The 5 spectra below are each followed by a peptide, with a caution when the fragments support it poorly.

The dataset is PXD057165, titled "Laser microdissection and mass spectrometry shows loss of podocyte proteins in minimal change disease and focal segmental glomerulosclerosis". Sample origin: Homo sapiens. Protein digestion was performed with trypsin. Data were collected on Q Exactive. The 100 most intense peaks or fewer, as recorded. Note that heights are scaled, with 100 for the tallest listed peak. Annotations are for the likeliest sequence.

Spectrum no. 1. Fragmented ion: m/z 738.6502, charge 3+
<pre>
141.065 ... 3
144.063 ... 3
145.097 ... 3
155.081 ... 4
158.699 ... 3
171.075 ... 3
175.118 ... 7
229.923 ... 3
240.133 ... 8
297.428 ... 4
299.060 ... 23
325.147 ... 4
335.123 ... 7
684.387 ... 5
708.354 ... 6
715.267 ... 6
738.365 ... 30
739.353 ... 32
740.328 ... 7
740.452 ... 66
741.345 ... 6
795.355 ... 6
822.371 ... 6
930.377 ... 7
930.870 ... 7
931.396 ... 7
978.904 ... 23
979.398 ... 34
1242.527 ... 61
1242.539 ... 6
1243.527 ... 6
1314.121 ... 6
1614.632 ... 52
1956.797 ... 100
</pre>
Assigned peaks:
175.118: y1 +R
1242.539: y10
1614.632: y13 +PC(+57.02)D
930.377: y16^2+ +GST
1956.797: y17 +P
978.904: y17^2+
141.065: b2-H2O
240.133: b3-H2O
155.081: internal PG
979.398: y17^2+ isotope
Putative IDs: {"GTVPGSTPC(+57.02)DPNSGSC(+57.02)YC(+57.02)K(+14.02)R": "35%"}

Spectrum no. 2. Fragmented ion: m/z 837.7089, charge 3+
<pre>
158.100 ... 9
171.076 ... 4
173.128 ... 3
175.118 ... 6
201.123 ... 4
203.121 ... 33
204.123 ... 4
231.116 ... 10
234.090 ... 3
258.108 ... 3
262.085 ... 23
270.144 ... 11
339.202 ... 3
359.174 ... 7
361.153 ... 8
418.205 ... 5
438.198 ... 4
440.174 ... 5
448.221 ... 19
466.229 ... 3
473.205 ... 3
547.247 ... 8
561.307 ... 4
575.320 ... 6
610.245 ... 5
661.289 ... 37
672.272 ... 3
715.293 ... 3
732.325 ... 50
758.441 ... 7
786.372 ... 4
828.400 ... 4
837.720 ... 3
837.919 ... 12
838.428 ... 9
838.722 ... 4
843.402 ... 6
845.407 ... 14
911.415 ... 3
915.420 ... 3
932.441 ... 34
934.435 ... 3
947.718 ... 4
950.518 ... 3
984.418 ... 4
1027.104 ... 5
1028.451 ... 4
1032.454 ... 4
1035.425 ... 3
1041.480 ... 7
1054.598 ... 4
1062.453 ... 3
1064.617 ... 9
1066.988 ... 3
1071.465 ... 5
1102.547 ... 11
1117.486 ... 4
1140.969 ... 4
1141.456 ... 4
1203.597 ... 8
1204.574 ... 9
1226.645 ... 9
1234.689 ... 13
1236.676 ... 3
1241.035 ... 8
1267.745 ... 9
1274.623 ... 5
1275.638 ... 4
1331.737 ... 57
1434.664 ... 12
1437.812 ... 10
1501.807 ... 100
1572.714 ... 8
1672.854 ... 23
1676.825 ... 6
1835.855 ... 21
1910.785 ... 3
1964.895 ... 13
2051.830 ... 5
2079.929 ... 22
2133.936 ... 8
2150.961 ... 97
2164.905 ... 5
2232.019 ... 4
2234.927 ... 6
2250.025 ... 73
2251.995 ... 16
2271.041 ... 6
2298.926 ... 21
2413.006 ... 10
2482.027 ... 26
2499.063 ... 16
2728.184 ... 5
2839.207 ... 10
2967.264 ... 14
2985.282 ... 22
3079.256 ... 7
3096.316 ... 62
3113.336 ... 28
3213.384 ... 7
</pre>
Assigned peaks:
466.229: y4
911.415: y16^2+
1964.895: y17 +E(+14.02)
2079.929: y18 +D
2150.961: y19 +A
2250.025: y20 +V
262.085: b2 +TC(+57.02)
361.153: b3 +V
448.221: y4-H2O
561.307: y5-H2O
2133.936: y19-NH3
1066.988: y19-H2O^2+
2232.019: y20-H2O
234.090: a2
Putative IDs: {"TC(+57.02)VADE(+14.02)SAENC(+57.02)DKSLHTLFGDK": "15%", "TC(+57.02)VADESAENC(+57.02)DK(+14.02)SLHTLFGDK": "10%", "TC(+57.02)VAD(+14.02)ESAENC(+57.02)DKSLHTLFGDK": "5%"}
These differ only in where the modification sits.

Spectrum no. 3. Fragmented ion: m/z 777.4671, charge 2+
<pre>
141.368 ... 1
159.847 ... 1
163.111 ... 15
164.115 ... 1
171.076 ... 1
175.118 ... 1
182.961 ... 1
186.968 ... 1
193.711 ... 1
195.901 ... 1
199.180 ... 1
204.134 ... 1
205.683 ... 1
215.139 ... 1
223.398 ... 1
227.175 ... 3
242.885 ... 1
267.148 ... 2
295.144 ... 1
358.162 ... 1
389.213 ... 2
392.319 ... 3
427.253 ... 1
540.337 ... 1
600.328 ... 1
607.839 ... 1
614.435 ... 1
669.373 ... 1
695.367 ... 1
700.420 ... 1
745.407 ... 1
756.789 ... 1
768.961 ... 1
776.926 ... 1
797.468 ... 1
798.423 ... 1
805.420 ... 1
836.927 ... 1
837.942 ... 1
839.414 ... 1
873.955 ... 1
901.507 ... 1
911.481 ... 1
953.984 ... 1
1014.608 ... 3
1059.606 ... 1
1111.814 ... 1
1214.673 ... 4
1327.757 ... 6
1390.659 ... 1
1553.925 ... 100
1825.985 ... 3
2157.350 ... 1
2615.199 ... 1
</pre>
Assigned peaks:
204.134: y2 +GK
389.213: y4 +GQ
901.507: y8
1214.673: y11 +AEL
607.839: y11^2+
1327.757: y12 +L
227.175: b2 +IL
540.337: b5 +LAE
199.180: a2
1553.925: p
Putative IDs: {"ILLAELEQLK(+14.02)GQGK": "30%", "ILLAELE(+14.02)QLKGQGK": "10%"}
These differ only in where the modification sits.

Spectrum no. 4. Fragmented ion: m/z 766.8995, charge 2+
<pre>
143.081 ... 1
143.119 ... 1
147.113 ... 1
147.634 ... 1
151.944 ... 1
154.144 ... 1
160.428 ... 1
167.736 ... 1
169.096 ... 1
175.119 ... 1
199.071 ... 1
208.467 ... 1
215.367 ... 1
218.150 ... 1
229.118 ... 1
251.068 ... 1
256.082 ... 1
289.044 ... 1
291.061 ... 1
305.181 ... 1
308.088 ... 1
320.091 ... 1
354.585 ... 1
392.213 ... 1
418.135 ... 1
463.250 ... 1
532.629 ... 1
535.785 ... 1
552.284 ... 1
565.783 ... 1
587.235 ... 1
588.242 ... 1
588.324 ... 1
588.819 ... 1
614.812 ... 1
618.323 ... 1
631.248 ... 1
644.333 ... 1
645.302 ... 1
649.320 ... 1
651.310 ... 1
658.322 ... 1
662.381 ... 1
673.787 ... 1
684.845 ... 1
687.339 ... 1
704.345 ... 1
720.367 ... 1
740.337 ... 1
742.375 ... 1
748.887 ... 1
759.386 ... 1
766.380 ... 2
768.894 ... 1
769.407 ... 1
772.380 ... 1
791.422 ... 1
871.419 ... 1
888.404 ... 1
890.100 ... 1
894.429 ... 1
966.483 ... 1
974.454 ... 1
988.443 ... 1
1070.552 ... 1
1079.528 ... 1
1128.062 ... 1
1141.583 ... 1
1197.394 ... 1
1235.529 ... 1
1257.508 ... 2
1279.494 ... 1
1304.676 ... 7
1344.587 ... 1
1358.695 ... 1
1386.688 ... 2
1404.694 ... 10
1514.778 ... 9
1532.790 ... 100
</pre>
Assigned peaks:
147.113: y1 +K
218.150: y2 +A
305.181: y3 +S
392.213: y4 +S
463.250: y5 +A
662.381: y7 +GK(+14.02)
791.422: y8 +E
588.324: y11^2+ +LRD
1304.676: y12 +E
229.118: b2 +LD
742.375: b6
871.419: b7 +E
1070.552: b9 +GK(+14.02)
1141.583: b10 +A
614.812: b11^2+ +S
1386.688: b13 +SA
644.333: y12-NH3^2+
649.320: b12-H2O^2+
684.845: b13-H2O^2+
1358.695: a13
1532.790: p
Putative IDs: {"LDELRDEGK(+14.02)ASSAK": "35%"}

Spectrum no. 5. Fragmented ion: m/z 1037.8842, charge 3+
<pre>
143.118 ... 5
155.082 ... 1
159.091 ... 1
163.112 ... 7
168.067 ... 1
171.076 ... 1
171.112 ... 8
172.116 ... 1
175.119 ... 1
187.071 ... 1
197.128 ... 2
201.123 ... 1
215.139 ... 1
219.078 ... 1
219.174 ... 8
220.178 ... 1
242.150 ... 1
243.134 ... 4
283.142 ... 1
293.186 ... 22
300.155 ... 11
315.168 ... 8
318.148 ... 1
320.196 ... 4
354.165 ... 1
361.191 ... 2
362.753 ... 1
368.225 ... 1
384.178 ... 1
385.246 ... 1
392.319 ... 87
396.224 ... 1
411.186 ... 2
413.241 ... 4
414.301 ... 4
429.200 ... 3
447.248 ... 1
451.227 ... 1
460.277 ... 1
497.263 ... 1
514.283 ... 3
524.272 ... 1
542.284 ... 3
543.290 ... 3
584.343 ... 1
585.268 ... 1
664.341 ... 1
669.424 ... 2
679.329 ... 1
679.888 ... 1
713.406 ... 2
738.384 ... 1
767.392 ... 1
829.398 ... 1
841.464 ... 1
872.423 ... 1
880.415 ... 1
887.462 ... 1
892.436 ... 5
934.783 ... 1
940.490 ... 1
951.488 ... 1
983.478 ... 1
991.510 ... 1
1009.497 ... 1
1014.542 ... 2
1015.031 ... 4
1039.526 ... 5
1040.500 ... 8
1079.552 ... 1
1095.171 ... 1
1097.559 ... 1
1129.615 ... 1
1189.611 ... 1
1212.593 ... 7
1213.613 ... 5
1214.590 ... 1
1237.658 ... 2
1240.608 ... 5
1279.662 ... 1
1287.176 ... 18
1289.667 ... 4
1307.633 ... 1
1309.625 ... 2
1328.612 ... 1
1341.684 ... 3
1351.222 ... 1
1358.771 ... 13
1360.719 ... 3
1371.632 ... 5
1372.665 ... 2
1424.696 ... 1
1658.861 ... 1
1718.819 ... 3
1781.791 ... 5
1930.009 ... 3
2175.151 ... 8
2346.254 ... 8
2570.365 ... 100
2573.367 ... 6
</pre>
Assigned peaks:
1358.771: y12
679.888: y12^2+
1658.861: y16
1014.542: y20^2+
2175.151: y21 +F
2570.365: y26
171.112: b2 +GL
300.155: b3 +E
413.241: b4 +L
542.284: b5 +E
767.392: b8 +PGA
1213.613: b25^2+
385.246: y3-H2O
669.424: y6-NH3
1079.552: y21-NH3^2+
1341.684: y27-NH3^2+
524.272: b5-H2O
143.118: a2
242.150: internal AGL
283.142: internal PGAG
396.224: internal PGAGL
543.290: internal PGAGLF
172.116: b2 isotope
Putative IDs: {"GLELEPGAGLFVAQAGGADPDKFQGVIAELK(+14.02)": "15%", "GLELEPGAGLFVAQAGGADPDK(+14.02)FQGVIAELK": "15%", "GLELEPGAGLFVAQAGGADPDKFQGVIAE(+14.02)LK": "5%"}
These differ only in where the modification sits.